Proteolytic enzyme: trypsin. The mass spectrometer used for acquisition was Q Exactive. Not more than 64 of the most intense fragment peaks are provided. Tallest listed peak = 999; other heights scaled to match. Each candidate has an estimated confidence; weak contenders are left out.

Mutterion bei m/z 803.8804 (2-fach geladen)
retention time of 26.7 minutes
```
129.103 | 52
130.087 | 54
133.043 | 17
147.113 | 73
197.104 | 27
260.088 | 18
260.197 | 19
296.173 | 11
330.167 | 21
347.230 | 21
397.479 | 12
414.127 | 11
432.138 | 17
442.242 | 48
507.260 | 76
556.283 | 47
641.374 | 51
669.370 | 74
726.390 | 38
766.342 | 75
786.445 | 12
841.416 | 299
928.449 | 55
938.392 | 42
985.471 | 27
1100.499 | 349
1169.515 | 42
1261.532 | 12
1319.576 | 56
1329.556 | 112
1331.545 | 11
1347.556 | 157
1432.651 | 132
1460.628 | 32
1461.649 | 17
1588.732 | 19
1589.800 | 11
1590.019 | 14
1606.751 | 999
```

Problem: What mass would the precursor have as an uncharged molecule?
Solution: Applying (m/z − 1.00728) × 2 yields 1605.746 Da.

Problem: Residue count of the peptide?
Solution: Its length is 15 residues.

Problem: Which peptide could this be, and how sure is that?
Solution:
  GRVENIGDSGDC(+57.02)SIK (99%)

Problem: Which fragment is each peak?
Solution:
m/z 147.113: y1
m/z 260.197: y2
m/z 347.230: y3
m/z 507.260: y4
m/z 766.342: y7
m/z 938.392: y9
m/z 442.242: b4
m/z 556.283: b5
m/z 669.370: b6
m/z 726.390: b7
m/z 841.416: b8
m/z 928.449: b9
m/z 985.471: b10
m/z 1100.499: b11
m/z 1347.556: b13
m/z 129.103: y1-H2O
m/z 130.087: y1-NH3
m/z 197.104: b2-NH3
m/z 296.173: b3-NH3
m/z 1329.556: b13-H2O
m/z 641.374: a6
m/z 1606.751: precursor
m/z 260.088: int GDS
m/z 133.043: imm. C(cam)